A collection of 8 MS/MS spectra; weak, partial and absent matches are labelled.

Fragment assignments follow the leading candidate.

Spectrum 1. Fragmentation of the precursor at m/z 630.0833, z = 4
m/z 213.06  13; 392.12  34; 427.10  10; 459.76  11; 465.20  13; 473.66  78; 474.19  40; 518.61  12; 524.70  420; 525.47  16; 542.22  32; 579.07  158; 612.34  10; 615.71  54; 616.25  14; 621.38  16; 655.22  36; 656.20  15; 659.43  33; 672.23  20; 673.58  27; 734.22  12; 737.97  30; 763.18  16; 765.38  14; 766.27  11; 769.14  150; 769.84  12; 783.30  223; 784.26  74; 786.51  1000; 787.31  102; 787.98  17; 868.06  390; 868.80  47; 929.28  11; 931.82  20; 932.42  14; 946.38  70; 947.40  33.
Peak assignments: no assignments
First choice: none found

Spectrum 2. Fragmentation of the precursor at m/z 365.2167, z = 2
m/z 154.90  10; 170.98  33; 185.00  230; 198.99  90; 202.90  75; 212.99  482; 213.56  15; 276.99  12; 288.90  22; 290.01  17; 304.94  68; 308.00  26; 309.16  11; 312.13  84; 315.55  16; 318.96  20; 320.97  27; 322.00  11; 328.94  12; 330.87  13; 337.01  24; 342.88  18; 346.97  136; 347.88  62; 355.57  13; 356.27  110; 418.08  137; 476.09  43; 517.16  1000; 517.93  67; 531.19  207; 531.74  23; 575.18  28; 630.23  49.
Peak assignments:
m/z 202.90: y2 +SP
m/z 517.16: y5 +ARS
m/z 630.23: y6 +L
m/z 212.99: b2 +VL
m/z 185.00: a2 or y2-H2O
m/z 356.27: p-H2O++
First choice: VLARSSP
Reliability: good
Formula: C31H56N10O10; Theoretical neutral mass: 728.4181 Da; Precursor mass error: +1.0 ppm; Bond coverage: 3 of 6; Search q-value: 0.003; Order taken from the database: A3-S5, S6-P7

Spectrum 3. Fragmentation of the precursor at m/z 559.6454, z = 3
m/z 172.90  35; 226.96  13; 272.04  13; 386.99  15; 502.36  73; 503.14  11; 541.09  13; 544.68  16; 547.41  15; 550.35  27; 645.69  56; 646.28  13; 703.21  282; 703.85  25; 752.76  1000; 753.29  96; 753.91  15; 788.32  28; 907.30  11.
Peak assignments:
m/z 645.69: y11++
m/z 703.21: y12++ +D
m/z 752.76: y13++ +V
m/z 502.36: y13+++
m/z 788.32: y14++ +A
m/z 172.90: b2 +TA
m/z 272.04: b3 +V
First choice: TAVDGELVVLYDVKR
Reliability: good
Formula: C75H125N19O24; Theoretical neutral mass: 1675.9145 Da; Precursor mass error: -0.1 ppm; Bond coverage: 4 of 14; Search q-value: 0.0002; Protein: Inter-alpha-trypsin inhibitor heavy chain H2 (ITIH2, P19823); Position in protein: 267-281; Order taken from the database: G5-R15

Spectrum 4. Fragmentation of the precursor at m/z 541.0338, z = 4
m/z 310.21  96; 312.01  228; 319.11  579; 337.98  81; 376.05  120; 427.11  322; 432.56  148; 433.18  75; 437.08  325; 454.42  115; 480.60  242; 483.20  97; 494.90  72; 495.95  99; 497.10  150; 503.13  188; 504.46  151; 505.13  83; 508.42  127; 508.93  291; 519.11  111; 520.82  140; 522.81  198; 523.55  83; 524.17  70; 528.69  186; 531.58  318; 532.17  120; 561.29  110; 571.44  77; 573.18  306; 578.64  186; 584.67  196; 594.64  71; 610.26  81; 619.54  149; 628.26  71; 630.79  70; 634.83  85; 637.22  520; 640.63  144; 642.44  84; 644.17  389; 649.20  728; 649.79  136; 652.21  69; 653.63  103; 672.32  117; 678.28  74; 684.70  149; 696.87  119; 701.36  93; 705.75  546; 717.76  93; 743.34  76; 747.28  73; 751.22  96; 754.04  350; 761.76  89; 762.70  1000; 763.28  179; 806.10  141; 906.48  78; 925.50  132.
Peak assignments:
m/z 312.01: y2 +HR
m/z 427.11: y3 +D
m/z 637.22: y5 +PL
m/z 319.11: y5++
m/z 751.22: y6 +N
m/z 578.64: y9++ +YEL
m/z 628.26: y10++ +V
m/z 684.70: y11++ +L
m/z 678.28: y16+++
m/z 906.48: b8
m/z 584.67: b10++ +VY
m/z 649.20: b11++ +E
m/z 705.75: b12++ +L
m/z 762.70: b13++ +N
m/z 925.50: b16++ +PLD
m/z 754.04: b13-H2O++
First choice: GAIHREELVYELNPLDHR
Reliability: firm
Formula: C95H149N29O29; Theoretical neutral mass: 2160.1076 Da; Precursor mass error: -0.7 ppm; Bond coverage: 10 of 17; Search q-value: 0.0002; Order taken from the database: G1-A2, I3-E7, P14-L15, H17-R18

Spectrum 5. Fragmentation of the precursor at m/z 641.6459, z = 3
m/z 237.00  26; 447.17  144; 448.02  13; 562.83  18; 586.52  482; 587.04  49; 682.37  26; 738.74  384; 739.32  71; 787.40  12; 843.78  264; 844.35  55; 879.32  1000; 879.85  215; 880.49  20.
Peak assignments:
m/z 237.00: y2 +AF
m/z 447.17: y4 +PL
m/z 739.32: b7
m/z 682.37: b13++
m/z 738.74: b14++ +L
m/z 843.78: b16++ +PL
m/z 879.32: b17++ +A
m/z 586.52: b17+++
m/z 448.02: y4 M+1
First choice: KGDTFSCMVGHEALPLAF
Reliability: good
Formula: C86H131N21O25S2; Theoretical neutral mass: 1921.9066 Da; Precursor mass error: +4.8 ppm; Bond coverage: 5 of 17; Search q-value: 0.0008; Protein: Immunoglobulin heavy constant alpha 1 (IGHA1, P01876); Position in protein: 307-324; Order taken from the database: K1-C7, M8-A13, P15-L16

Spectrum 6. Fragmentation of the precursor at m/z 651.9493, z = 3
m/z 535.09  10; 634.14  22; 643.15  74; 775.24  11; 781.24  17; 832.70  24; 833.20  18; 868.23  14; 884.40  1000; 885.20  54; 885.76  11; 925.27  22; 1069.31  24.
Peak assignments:
m/z 832.70: y14++
m/z 884.40: y15++ +C
m/z 634.14: b6
First choice: SVCDDNWGEKEDQVVCK
Reliability: good
Formula: C80H124N22O31S2; Theoretical neutral mass: 1952.8244 Da; Precursor mass error: +0.8 ppm; Bond coverage: 3 of 16; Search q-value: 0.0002; Protein: CD5 antigen-like (CD5L, O43866); Position in protein: 267-283; Order taken from the database: S1-V2, D4-N6, W7-K17

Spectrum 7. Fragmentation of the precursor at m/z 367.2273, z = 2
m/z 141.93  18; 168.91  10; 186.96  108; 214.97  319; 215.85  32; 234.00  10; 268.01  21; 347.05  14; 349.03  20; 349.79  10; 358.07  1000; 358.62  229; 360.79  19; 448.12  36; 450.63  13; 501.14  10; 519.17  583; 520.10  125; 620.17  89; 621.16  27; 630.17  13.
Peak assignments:
m/z 234.00: y2 +SK
m/z 347.05: y3 +L
m/z 448.12: y4 +T
m/z 519.17: y5 +A
m/z 620.17: y6 +T
m/z 214.97: b2 +LT
m/z 501.14: y5-H2O
m/z 268.01: b3-H2O
m/z 186.96: a2
m/z 358.07: p-H2O++
m/z 520.10: y5 M+1
m/z 621.16: y6 M+1
First choice: LTATLSK
Reliability: firm
Formula: C32H60N8O11; Theoretical neutral mass: 732.4382 Da; Precursor mass error: +2.6 ppm; Bond coverage: 5 of 6; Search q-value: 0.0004; Protein: Immunoglobulin heavy constant alpha 1 (IGHA1, P01876); Position in protein: 215-221; Order taken from the database: S6-K7

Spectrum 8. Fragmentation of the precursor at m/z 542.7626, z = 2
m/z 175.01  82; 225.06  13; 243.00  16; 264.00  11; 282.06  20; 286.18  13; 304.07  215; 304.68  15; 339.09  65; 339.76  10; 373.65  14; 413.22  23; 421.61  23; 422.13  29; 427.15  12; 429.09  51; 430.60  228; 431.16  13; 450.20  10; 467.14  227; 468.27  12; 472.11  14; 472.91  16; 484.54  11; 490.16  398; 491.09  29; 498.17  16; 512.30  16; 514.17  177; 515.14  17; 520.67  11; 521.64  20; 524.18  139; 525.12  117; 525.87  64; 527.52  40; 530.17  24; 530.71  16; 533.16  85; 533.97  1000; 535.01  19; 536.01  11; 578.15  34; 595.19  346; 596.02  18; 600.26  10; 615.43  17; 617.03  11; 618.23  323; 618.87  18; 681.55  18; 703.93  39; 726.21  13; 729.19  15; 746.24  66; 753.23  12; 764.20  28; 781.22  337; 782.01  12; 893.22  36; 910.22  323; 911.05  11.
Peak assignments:
m/z 175.01: y1 +R
m/z 304.07: y2 +E
m/z 490.16: y4 +EG
m/z 618.23: y6 +GA
m/z 467.14: b4
m/z 524.18: b5 +G
m/z 595.19: b6 +A
m/z 781.22: b8 +EG
m/z 910.22: b9 +E
m/z 578.15: b6-NH3
m/z 764.20: b8-NH3
m/z 533.97: p-H2O++
m/z 468.27: b4 M+1
m/z 491.09: y4 M+1
m/z 596.02: b6 M+1
m/z 911.05: b9 M+1
First choice: LHLCGAEGER
Reliability: speculative

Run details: The biological material was derived from Homo sapiens. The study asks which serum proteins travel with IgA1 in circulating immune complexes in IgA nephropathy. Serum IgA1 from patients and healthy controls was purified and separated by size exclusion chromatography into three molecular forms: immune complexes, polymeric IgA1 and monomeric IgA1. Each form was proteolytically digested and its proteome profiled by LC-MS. The digestion used trypsin. Instrument of acquisition: LTQ Orbitrap Velos. The fragment scans are low resolution (about ±0.5 m/z).